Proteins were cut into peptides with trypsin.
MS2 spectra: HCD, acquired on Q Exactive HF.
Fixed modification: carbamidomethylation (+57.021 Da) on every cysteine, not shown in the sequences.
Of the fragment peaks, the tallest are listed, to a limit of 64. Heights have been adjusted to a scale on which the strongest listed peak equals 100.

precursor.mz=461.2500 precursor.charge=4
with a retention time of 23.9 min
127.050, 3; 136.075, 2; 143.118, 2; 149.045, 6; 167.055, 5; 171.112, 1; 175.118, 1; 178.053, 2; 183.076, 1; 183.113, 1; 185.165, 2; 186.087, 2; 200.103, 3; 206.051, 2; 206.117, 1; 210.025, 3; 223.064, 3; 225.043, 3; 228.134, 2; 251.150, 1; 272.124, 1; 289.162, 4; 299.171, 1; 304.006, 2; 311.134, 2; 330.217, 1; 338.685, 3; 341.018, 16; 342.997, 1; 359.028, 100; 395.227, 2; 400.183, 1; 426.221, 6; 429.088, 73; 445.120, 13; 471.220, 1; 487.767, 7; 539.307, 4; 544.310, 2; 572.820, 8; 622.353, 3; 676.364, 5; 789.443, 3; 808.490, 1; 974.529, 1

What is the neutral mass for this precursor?
A neutral mass of 1840.971 Da follows from (m/z − 1.00728) × 4.

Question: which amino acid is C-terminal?
Arginine (R).

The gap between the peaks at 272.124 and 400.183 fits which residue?
gap=128.059; residue=glutamine (Q); residue mass=128.059

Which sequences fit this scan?
GDVQAQVGLGQLHLHGGR 99%

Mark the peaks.
| m/z | ion |
|---|---|
| 175.118 | y1 |
| 289.162 | y3 |
| 426.221 | y4 |
| 539.307 | y5 |
| 676.364 | y6 |
| 338.685 | y6++ |
| 789.443 | y7 |
| 395.227 | y7++ |
| 974.529 | y9 |
| 487.767 | y9++ |
| 544.310 | y10++ |
| 572.820 | y11++ |
| 622.353 | y12++ |
| 272.124 | b3 |
| 400.183 | b4 |
| 471.220 | b5 |

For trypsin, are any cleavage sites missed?
Missed sites: 0.

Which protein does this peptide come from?
Protein sel-1 homolog 1 (SEL1L, Q9UBV2), residues 371 to 388.

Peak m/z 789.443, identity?
At m/z 789.443: y7, corresponding to the last 7 residues (LHLHGGR), charge 1+.

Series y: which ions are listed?
y1, y3, y4, y5, y6, y7, y9, y10, y11 and y12.